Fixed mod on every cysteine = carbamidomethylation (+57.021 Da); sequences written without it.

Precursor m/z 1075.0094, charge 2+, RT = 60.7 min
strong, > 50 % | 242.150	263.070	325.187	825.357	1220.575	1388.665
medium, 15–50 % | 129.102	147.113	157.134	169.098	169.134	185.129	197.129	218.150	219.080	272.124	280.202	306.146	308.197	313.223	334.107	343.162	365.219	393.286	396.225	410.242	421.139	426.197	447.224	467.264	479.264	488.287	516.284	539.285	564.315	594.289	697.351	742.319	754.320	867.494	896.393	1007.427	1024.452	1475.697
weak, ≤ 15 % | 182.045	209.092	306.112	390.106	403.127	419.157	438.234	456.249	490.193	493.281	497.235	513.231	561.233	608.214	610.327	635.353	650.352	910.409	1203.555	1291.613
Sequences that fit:
1. LAGVDM[Oxidation]ASPAPVQAACDNFAK	99%
Chemical formula: C91H145N25O31S2; Theoretical neutral mass: 2147.9980 Da; Error: +2.9 ppm; Share of listed intensity explained: 74%; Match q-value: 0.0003; Observed mass: 2148.004 Da; Order not fixed by the main ion series: L1-A2, V4-D5, M6-A7, P11-V12
Marked peaks:
y1-H2O	129.102
y1	147.113
a2	157.134
PA internal	169.098
PV-CO internal	169.134
b2	185.129
PV internal	197.129
y2	218.150
M[Oxidation]A internal	219.080
b3	242.150
DM[Oxidation] internal	263.070
GVD internal	272.124
M[Oxidation]AS internal	306.112
PVQ internal	325.187
DM[Oxidation]A internal	334.107
AGVD internal	343.162
y3	365.219
CDN internal	390.106
APVQ internal	396.225
GVDM[Oxidation] internal	419.157
DM[Oxidation]AS internal	421.139
b5-H2O	438.234
b5	456.249
PVQAA internal	467.264
y4	479.264
PAPVQ internal	493.281
b6-CH4SO	539.285
PAPVQA internal	564.315
y5	594.289
b8-CH4SO	697.351
y6	754.320
y7	825.357
y8	896.393
y9-NH3	1007.427
y9	1024.452
y11-NH3	1203.555
y11	1220.575
y12	1291.613
y13	1388.665
y14	1475.697

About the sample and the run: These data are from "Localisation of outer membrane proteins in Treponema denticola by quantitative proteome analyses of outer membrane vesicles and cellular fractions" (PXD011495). The sample analysed here came from Treponema denticola ATCC 35405. Recorded for this sample: strain: ATCC 35405. The digestion used trypsin. Measured on Q Exactive (HCD).